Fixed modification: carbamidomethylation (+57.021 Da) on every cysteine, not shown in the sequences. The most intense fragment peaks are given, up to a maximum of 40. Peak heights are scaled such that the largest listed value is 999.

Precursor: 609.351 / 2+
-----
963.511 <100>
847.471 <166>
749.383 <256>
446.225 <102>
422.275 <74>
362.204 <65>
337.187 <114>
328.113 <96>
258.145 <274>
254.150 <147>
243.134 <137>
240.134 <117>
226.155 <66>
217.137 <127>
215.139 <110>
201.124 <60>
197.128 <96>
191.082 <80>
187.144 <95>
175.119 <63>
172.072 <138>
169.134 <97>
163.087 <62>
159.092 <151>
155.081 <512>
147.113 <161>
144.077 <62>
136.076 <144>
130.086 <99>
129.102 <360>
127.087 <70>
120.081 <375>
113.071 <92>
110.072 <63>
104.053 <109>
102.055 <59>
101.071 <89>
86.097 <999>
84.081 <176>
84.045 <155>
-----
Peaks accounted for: y1 = 147.113 | y4 = 362.204 | y8 = 847.471 | b3 = 258.145 | y1-H2O = 129.102 | y1-NH3 = 130.086 | b3-H2O = 240.134 | Q-NH3 immonium = 84.045 | K-NH3 immonium = 84.081 | L/I immonium = 86.097 | Q immonium = 101.071 | M immonium = 104.053
Best candidate: SGLIMQLLAGSK
Estimated confidence: likely, 80%
Could also be: none in contention

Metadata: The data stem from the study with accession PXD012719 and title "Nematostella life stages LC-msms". The sample analysed here came from Nematostella vectensis. enzyme=trypsin. Instrument: Q Exactive (fragmentation by HCD).